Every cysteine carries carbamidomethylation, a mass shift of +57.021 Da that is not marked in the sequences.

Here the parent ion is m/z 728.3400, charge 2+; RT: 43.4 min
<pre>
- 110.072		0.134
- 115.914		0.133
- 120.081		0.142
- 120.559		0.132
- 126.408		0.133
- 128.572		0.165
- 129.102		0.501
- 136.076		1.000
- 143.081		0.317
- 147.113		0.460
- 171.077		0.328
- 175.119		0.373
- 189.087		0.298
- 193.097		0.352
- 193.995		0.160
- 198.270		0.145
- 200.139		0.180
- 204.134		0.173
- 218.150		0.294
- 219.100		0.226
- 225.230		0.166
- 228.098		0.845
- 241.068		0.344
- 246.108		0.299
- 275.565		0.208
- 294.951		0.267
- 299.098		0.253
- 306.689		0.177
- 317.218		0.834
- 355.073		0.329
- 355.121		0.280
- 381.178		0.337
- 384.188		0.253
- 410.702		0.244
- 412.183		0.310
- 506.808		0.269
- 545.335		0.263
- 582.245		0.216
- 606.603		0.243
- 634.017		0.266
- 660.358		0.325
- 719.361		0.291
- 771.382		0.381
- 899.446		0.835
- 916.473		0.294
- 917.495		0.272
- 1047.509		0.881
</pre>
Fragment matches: 129.10 y1-18, 136.08 immonium Y, 147.11 y1, 171.08 b2-18, 189.09 b2, 200.14 y2-18, 218.15 y2, 228.10 b3-18, 246.11 b3, 317.22 y3, 545.34 y5, 660.36 y6, 771.38 y7-17, 899.45 y8-17, 916.47 y8, 1047.51 y9
Call: STGYMQQDLDVAK 0.99
Modifications: none
Elemental formula: C61H98N16O23S
Calculated mass: 1454.6711 Da
Mass error: -3.9 ppm
Matched intensity: 52%
Bonds covered: 9 of 12
Taxon: Homo sapiens
Neutral mass: 1454.665 Da

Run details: Organism: Homo sapiens. The proteins were cleaved with trypsin. MS2 fragmentation method: HCD.